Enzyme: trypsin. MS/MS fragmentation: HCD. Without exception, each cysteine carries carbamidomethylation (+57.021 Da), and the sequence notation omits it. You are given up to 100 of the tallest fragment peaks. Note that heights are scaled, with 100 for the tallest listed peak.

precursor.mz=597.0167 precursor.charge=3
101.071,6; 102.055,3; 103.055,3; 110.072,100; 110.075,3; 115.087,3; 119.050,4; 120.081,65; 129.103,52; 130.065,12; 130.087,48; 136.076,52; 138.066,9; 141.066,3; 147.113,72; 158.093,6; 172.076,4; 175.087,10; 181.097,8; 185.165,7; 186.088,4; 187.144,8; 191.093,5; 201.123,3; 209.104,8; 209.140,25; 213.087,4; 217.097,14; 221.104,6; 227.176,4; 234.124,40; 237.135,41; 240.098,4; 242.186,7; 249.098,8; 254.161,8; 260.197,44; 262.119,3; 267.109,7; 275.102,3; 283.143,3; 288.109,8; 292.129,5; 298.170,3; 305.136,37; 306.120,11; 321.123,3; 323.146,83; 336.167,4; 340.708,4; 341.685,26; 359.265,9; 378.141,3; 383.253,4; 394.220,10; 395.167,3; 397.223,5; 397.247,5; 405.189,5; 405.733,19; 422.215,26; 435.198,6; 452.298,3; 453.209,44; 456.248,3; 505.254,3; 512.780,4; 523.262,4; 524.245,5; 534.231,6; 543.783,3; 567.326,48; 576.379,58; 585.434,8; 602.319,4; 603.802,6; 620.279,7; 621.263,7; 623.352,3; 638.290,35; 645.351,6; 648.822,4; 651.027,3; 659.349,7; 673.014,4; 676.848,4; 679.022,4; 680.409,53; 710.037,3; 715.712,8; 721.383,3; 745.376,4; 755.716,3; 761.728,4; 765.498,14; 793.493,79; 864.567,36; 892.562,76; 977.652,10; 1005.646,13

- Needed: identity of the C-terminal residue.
  That is lysine (K).

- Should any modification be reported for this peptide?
  No, there is none to report.

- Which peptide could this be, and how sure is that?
  NAHVTDPRVVDLLVIK
Chance of being right: 99%
Alternative assignments: nothing close

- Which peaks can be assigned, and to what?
  110.072 [Imm-H]; 129.103 [y1-H2O]; 130.087 [y1-NH3]; 147.113 [y1]; 158.093 [a2]; 186.088 [b2]; 242.186 [y2-H2O]; 260.197 [y2]; 305.136 [b3-H2O]; 306.120 [b3-NH3]; 323.146 [b3]; 359.265 [y3]; 394.220 [a4]; 405.189 [b4-NH3]; 422.215 [b4]; 452.298 [int PRVV]; 453.209 [int HVTD]; 505.254 [b5-H2O]; 523.262 [b5]; 567.326 [int PRVVD]; 576.379 [y10^2]; 585.434 [y5]; 620.279 [b6-H2O]; 621.263 [b6-NH3]; 638.290 [b6]; 659.349 [b12^2]; 680.409 [int PRVVDL]

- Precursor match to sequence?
  The calculated m/z equals 597.0159; accordingly, the error equals +1.4 ppm.

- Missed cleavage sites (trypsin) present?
  The count is 1, after R8.

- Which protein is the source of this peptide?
  NADH dehydrogenase [ubiquinone] 1 alpha subcomplex subunit 6 (Ndufa6, Q9CQZ5), residues 73 to 88.

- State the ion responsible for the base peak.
  The peak at m/z 110.072 is assigned to Imm-H, which represents the immonium ion of histidine.